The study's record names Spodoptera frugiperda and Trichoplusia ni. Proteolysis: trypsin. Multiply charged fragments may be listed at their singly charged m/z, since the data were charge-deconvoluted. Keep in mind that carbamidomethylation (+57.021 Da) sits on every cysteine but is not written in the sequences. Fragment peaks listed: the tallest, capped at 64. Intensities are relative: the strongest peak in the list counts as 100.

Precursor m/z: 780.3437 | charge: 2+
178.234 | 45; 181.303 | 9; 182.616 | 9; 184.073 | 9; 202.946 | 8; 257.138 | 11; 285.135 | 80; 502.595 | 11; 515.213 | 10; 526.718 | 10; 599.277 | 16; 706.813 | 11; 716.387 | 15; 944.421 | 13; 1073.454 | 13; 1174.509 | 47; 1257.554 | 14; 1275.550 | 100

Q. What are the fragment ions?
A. {"a2": 257.138, "b2": 285.135, "y5": 599.277, "y12^2": 706.813, "y8": 944.421, "y9": 1073.454, "y10": 1174.509, "y11-18": 1257.554, "y11": 1275.550}

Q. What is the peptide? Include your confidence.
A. FHTTEMVN(deam)SSYSR
Posterior probability: 98%

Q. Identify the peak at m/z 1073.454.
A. Peak at m/z 1073.454, assigned y9: the last 9 residues (EMVNSSYSR), charge 1+.

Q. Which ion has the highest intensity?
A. m/z 1275.550, ion y11, the last 11 residues (TTEMVNSSYSR), charge 1+.

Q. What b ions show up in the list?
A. b2.

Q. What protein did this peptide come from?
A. Acyl-coenzyme A oxidase (LOC113508797, A0A7E5X5H0, Trichoplusia ni), residues 85 to 97.